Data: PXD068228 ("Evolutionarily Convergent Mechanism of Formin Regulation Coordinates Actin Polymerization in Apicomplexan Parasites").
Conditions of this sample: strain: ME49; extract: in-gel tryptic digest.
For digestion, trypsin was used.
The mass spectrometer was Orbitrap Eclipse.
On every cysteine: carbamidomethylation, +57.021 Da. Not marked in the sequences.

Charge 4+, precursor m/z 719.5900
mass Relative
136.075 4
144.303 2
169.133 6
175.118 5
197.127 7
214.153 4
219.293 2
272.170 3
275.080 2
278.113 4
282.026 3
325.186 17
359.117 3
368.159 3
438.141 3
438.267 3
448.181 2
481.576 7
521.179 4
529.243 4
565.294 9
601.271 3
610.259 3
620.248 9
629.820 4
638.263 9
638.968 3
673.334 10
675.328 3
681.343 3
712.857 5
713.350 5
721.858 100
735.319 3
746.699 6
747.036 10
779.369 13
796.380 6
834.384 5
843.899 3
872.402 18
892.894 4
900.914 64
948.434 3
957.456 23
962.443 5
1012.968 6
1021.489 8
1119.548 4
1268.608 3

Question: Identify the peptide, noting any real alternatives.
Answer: {"YNCTVPVQLGGEDPSEGSRPGGGSGGGKR": "99%"}

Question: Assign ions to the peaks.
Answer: 136.08 (imm(Y)); 169.13 (internal VP-CO); 175.12 (y1); 197.13 (internal VP); 275.08 (internal NC); 278.11 (b2); 325.19 (internal PVQ); 359.12 (internal GGED); 438.14 (b3); 481.58 (y16+++); 521.18 (b4-H2O); 565.29 (y13++); 620.25 (b5-H2O); 629.82 (y14++); 638.26 (b5); 673.33 (y15++); 712.86 (y16-H2O++); 713.35 (y16-NH3++); 721.86 (y16++); 735.32 (b6); 746.70 (y24+++); 747.04 (y24+++ M+1); 779.37 (y17++); 834.38 (b7); 843.90 (y18++); 872.40 (y19++); 900.91 (y20++); 957.46 (y21++); 962.44 (b8); 1012.97 (y22-NH3++); 1021.49 (y22++); 1119.55 (y24++)

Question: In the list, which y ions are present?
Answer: y1, y13, y14, y15, y16, y17, y18, y19, y20, y21, y22 and y24.

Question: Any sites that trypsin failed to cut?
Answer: Cleavage did not occur after K28; the total is 1.

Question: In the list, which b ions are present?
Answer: b2, b3, b5, b6, b7 and b8.